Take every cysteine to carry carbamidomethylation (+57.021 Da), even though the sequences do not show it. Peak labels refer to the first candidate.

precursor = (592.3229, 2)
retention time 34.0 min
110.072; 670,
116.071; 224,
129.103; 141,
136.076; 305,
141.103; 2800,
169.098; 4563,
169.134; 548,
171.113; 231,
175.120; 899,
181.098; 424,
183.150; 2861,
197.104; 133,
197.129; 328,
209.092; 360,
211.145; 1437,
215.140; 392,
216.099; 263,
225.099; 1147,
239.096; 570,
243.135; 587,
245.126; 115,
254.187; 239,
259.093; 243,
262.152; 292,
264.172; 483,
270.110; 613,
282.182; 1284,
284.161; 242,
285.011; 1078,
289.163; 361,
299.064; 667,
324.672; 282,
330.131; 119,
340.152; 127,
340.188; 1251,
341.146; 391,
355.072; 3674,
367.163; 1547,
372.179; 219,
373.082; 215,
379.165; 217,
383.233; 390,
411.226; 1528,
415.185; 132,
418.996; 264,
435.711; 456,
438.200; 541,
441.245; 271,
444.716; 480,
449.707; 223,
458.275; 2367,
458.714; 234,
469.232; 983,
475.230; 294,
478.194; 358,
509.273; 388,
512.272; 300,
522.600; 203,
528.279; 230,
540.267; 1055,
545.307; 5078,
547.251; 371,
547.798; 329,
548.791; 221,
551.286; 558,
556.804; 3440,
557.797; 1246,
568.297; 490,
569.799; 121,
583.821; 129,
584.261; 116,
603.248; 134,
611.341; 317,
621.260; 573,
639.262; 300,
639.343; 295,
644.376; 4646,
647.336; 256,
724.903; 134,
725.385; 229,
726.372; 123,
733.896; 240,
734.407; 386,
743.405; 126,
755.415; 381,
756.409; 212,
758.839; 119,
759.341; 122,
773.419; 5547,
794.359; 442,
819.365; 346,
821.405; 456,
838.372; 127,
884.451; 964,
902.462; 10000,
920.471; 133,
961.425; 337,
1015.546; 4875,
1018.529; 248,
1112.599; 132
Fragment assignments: 175.12: y1 +R, 262.15: y2 +S, 458.28: y4 +PV, 545.31: y5 +S, 644.38: y6 +V, 773.42: y7 +E, 902.46: y8 +E, 1015.55: y9 +I, 1112.60: y10 +P, 556.80: y10^2+, 169.10: b2 +AP, 282.18: b3 +I, 411.23: b4 +E, 540.27: b5 +E, 639.34: b6 +V, 726.37: b7 +S, 245.13: y2-NH3, 441.25: y4-NH3, 528.28: y5-NH3, 755.42: y7-H2O, 884.45: y8-H2O, 547.80: y10-H2O^2+, 264.17: b3-H2O, 141.10: a2, 254.19: a3, 383.23: a4, 512.27: a5, 611.34: a6, 169.13: internal PV-CO, 183.15: internal PI-CO, 197.13: internal PV, 211.15: internal PI, 215.14: internal IE-CO, 243.14: internal IE, 259.09: internal EE, 284.16: internal VSP, 340.19: internal PIE, 372.18: internal IEE, 469.23: internal PIEE, 568.30: internal PIEEV
Candidate: APIEEVSPVSR - near certain
Intensity explained: 71%; Protein match: Epidermal growth factor receptor kinase substrate 8-like protein 2 (EPS8L2, Q9H6S3); Residues the ladder does not order: P8-V9

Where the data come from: The specimen is from Homo sapiens. Acquired with HCD fragmentation.